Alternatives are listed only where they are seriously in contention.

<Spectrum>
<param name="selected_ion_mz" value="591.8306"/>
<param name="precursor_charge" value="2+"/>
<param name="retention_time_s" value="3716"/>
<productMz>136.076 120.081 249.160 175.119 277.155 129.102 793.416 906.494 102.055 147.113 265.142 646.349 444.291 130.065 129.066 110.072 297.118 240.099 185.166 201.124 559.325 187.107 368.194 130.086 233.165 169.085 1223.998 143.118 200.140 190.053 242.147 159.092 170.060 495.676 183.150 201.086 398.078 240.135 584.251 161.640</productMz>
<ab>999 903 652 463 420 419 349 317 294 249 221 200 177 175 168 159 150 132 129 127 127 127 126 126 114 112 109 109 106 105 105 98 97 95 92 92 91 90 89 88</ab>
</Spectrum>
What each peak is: 175.12 y1, 444.29 y4, 559.33 y5, 646.35 y6, 793.42 y7, 906.49 y8, 277.16 b2, 249.16 a2, 120.08 F immonium, 136.08 Y immonium
Possible sequences:
1) IYLFSDGLVR, 99%
Monoisotopic mass: 1181.6445 Da; Cleavages seen: 6 of 9; Protein match: Tubulin monoglutamylase TTLL4 (Ttll4, Q80UG8); Precursor neutral mass: 1181.647 Da

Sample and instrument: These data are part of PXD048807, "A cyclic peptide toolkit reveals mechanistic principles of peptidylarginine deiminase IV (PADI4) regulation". The biological material was derived from Mus musculus. Streptavidin pull-down with biotinylated peptides, short SDS-PAGE run, in-gel reduction/alkylation and trypsin digestion; nanoLC C18 60 min gradient, Q Exactive Plus DDA top20; Proteome Discoverer label-free quantification. Conditions of this sample: strain: E14 mouse embryonic stem cells; material: cell lysate; genotype: stable expression of human PADI4; extract: cyclic peptide pull-down. Proteolytic enzyme: trypsin. Peptide fragmentation: HCD.